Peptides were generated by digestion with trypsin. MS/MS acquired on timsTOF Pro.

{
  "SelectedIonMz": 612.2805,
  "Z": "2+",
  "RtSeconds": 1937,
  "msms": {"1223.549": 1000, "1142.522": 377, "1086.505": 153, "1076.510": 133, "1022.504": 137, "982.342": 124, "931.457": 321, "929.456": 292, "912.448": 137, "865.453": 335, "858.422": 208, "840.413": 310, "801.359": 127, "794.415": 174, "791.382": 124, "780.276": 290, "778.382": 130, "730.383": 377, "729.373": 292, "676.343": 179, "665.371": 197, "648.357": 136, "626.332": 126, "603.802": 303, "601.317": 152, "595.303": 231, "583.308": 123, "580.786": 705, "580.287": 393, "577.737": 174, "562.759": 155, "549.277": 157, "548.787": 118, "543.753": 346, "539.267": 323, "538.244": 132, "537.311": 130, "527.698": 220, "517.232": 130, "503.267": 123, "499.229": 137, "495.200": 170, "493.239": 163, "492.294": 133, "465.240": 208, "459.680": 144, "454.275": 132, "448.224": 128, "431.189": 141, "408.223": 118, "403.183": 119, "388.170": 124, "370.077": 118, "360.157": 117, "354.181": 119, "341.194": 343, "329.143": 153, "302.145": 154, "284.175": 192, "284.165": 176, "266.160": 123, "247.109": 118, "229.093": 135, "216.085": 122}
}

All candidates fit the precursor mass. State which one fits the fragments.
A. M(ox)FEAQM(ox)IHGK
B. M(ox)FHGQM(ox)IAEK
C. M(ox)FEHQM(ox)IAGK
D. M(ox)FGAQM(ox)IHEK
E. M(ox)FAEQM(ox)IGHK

Option E, M(ox)FAEQM(ox)IGHK.

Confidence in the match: 0.99
Labelled peaks:
ion	m/z
y2	284.175
y3	341.194
y4	454.275
y8++	465.240
b4	495.200
prec-CH4SO++	580.287
y5	601.317
y6	729.373
y7-CH4SO	794.415
y7-H2O	840.413
y7	858.422
y8-CH4SO	865.453
y8	929.456
y9	1076.510